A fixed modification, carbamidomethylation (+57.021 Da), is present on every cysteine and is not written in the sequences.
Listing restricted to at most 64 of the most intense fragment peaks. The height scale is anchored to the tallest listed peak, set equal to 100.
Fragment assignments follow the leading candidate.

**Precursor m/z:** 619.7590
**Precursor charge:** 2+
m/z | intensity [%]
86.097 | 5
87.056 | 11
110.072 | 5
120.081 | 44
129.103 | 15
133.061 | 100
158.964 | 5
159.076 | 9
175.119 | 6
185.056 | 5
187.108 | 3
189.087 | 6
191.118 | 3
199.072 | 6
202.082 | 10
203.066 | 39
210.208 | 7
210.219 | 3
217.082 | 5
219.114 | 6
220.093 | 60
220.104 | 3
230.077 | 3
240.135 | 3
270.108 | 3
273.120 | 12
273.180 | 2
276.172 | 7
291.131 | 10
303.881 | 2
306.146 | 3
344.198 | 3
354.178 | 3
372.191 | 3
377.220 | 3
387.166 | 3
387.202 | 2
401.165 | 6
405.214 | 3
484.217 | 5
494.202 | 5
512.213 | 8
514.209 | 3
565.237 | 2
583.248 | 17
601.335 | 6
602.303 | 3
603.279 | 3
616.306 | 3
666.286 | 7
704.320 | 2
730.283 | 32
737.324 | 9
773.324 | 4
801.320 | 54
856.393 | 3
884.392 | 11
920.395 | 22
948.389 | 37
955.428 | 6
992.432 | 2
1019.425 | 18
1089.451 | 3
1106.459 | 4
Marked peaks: 133.061 y1 +N, 220.093 y2 +S, 291.131 y3 +A, 217.082 b2 +DT, 512.213 b5 +ASH, 583.248 b6 +A, 730.283 b7 +M(ox), 801.320 b8 +A, 401.165 b8(2+), 948.389 b9 +F, 1019.425 b10 +A, 1106.459 b11 +S, 202.082 y2-H2O, 203.066 y2-NH3, 273.120 y3-H2O, 199.072 b2-H2O, 270.108 b3-H2O, 494.202 b5-H2O, 565.237 b6-H2O, 666.286 b7-CH4SO, 737.324 b8-CH4SO, 884.392 b9-CH4SO, 955.428 b10-CH4SO, 189.087 a2, 484.217 a5, 773.324 a8, 920.395 a9, 159.076 int AS, 191.118 int AF-CO, 219.114 int AF, 306.146 int FAS, 87.056 immonium N, 110.072 immonium H, 120.081 immonium F
Matches:
* DTASHAM(ox)AFASN - confident
Calculated mass: 1237.5034 Da
Bond coverage: 8 of 11
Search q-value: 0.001
From protein: Cupredoxin (NCAV_1650, A0A2K5AT37)
Species: Candidatus Nitrosocaldus
Specificity: one end was not made by the enzyme
Residues whose order the peaks leave open: D1-T2, A3-H5

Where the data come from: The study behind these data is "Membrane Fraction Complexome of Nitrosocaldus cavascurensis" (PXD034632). Sample from Candidatus Nitrosocaldus cavascurensis. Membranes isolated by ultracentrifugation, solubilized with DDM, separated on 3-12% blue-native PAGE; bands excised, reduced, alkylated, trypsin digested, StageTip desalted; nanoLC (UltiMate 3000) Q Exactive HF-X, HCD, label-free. Sample details: material: cell membrane fraction; medium: freshwater medium with 1 mM ammonium chloride and 1 mM pyruvate; setting: bioreactor batch culture at 68 °C, pH 7.0; extract: n-dodecyl-beta-D-maltoside solubilized membrane proteins, blue-native PAGE gel bands. Proteins were cut into peptides with trypsin. Where isotope peaks gave a fragment's charge, it was converted to its singly charged m/z.